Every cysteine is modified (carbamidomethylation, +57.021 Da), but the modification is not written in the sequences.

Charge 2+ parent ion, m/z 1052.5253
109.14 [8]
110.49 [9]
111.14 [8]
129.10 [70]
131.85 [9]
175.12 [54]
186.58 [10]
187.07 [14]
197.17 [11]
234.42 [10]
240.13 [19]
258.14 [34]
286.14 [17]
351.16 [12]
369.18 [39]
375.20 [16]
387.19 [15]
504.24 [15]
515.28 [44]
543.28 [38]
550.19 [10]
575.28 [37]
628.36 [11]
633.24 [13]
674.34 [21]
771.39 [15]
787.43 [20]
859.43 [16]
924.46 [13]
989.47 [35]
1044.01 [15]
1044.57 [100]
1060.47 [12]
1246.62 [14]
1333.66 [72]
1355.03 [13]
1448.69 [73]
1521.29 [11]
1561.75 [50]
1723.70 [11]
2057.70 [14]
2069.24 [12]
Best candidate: KEEGVIDSSDKEIVAEAER (0.99)
Modifications: none
Calculated monoisotopic mass: 2103.0332 Da
Precursor mass error: +1.4 ppm
Residues the ladder does not order: K1-E2, G4-V5, S9-D10, K11-E12, A17-E18
Explained peaks: 1044.57 y9 | 1448.69 y13 | 1333.66 y12 | 175.12 y1 | 1561.75 y14 | 515.28 a5 | 369.18 b3-H2O | 543.28 b5 | 575.28 y5 | 258.14 b2 | 674.34 y6 | 787.43 y7 | 240.13 b2-H2O | 286.14 EGV internal | 375.20 y3 | 859.43 y16++ | 504.24 y4 | 387.19 b3 | 1044.01 prec-NH3++ | 771.39 b7 | 1246.62 y11 | 187.07 EG internal | 1060.47 b10

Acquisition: The sample was prepared from Homo sapiens. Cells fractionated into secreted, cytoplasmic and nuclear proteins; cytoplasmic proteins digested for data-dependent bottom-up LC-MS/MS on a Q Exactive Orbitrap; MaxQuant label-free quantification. Recorded for this sample: strain: HUVEC (primary human umbilical vein endothelial cells); material: endothelial cells; extract: cytoplasmic protein fraction; treatment: untreated control; method: Q Exactive, data-dependent acquisition, label-free. Digestion of the proteins employed trypsin. MS2 fragmentation method: HCD.